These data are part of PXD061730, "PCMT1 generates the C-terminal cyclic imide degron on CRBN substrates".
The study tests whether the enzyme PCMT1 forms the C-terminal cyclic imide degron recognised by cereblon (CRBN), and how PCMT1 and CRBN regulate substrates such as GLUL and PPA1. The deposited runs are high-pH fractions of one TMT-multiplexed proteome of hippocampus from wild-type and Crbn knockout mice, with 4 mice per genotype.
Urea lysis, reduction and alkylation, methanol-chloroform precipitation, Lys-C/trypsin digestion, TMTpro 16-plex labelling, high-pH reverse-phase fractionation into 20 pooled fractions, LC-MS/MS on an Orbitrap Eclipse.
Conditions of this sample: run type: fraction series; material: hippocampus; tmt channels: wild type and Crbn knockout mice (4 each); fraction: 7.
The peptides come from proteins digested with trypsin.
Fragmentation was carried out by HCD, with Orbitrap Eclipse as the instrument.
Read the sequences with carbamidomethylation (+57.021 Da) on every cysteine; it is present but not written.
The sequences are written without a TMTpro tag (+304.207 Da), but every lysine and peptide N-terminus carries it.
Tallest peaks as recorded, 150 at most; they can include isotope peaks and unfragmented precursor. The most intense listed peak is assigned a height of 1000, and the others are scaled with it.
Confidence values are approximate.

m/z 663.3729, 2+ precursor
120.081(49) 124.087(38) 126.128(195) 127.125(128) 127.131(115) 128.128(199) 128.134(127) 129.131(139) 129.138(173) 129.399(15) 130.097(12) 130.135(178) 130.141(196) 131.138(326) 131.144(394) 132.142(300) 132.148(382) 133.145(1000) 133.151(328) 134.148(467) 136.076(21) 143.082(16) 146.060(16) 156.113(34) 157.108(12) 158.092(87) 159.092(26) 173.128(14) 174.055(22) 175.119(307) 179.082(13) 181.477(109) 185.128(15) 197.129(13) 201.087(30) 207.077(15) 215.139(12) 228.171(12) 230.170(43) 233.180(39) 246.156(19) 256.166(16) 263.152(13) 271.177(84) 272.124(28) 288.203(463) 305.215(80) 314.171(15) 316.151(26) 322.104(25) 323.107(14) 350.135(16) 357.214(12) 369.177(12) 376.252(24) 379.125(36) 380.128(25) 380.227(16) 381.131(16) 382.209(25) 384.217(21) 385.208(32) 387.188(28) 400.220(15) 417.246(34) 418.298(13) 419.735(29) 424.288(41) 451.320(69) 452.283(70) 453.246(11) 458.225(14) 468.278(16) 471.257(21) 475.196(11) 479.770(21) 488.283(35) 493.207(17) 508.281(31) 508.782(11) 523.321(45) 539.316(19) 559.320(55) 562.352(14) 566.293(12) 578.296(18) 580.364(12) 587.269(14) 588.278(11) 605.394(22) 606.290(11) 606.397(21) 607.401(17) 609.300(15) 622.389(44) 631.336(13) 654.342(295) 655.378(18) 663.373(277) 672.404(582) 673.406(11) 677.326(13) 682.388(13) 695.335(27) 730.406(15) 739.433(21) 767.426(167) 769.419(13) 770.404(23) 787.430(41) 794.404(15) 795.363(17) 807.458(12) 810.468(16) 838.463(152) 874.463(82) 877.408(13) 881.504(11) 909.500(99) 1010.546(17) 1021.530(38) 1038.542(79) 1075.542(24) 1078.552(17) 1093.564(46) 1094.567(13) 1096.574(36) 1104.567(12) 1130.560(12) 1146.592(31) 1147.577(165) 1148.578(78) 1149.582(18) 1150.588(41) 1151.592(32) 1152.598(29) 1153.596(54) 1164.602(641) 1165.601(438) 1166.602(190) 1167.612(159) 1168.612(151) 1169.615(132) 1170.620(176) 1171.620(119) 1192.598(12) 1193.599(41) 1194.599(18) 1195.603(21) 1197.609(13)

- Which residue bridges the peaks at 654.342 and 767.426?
  The observed gap, 113.084, agrees with the residue mass of leucine or isoleucine (L/I), 113.084.

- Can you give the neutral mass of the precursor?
  Take the m/z, subtract 1.00728, multiply what remains by 2, and you get 1324.731 Da.

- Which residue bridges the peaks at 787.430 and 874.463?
  The gap amounts to 87.033; the matching residue is serine (S) at residue mass 87.032.

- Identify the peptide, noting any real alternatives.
  FSDLAAELR - firm, 99%

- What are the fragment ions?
  immonium F	120.081
reporter ion	126.128
reporter ion	127.125
reporter ion	127.131
reporter ion	128.128
reporter ion	128.134
reporter ion	129.131
reporter ion	129.138
reporter ion	130.135
reporter ion	130.141
reporter ion	131.138
reporter ion	131.144
reporter ion	132.142
reporter ion	132.148
reporter ion	133.145
reporter ion	133.151
reporter ion	134.148
internal AA	143.082
y1-H2O	157.108
y1-NH3	158.092
y1	175.119
internal LA	185.128
internal AE	201.087
internal LAA	256.166
y2-NH3	271.177
internal AAE	272.124
y2	288.203
cleaved tag	305.215
internal AEL	314.171
internal SDL	316.151
internal LAAE	385.208
internal SDLA	387.188
y3-NH3	400.220
y3	417.246
a1	424.288
b1	452.283
y4-NH3	471.257
y4	488.283
b2	539.316
y5	559.320
b3	654.342
y6-NH3	655.378
prec++	663.373
y6	672.404
y6 isotope	673.406
a4	739.433
b4	767.426
y7-H2O	769.419
y7-NH3	770.404
y7	787.430
a5	810.468
b5	838.463
y8	874.463
a6	881.504
b6	909.500
a7	1010.546
b7	1038.542

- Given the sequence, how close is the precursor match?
  A theoretical m/z of 663.3729 puts the error at +0.1 ppm.

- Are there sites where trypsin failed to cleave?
  It has none.

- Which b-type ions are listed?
  b1, b2, b3, b4, b5, b6 and b7.